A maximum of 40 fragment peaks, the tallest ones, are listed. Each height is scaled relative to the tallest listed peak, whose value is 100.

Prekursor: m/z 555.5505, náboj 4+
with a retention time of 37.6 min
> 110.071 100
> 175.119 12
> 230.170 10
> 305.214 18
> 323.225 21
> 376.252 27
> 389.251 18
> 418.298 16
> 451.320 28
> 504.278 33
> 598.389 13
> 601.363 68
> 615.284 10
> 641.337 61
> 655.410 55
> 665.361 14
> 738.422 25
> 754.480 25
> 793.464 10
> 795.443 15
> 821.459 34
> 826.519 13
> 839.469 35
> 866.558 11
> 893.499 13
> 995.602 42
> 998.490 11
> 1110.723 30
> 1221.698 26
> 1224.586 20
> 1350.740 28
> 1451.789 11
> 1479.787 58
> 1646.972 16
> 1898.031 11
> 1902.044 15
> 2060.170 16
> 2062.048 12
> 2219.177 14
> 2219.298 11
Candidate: (+304.21)-EK(+304.21)EPEEEVHDLTR 99%
Calculated monoisotopic mass: 2218.1727 Da
Cleavages seen: 9 of 12
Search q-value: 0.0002
Protein: FERM domain containing kindlin 3 (Fermt3, B2GVB9)
Residues: 154-166
Species: Rattus norvegicus
Order not fixed by the main ion series: E1-K2, P4-E5, L11-T12
Fragment annotation: {"110.071": "H immonium", "641.337": "y5", "1479.787": "b7", "995.602": "b3", "504.278": "y4", "1350.740": "b6", "1221.698": "b5", "1224.586": "y10", "305.214": "tag ion", "389.251": "y3", "2219.177": "precursor", "175.119": "y1", "998.490": "y8", "1451.789": "a7", "866.558": "b2"}

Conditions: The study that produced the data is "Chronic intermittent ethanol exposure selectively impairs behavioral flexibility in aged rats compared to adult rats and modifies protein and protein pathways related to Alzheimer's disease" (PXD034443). The biological source of the sample is Rattus norvegicus. Sample details: material: hippocampus; time: aged (70 weeks old at start); tmt mix: ethanol gavage and water gavage rats; fraction: 10. The digestion used trypsin. Spectra from Q Exactive HF.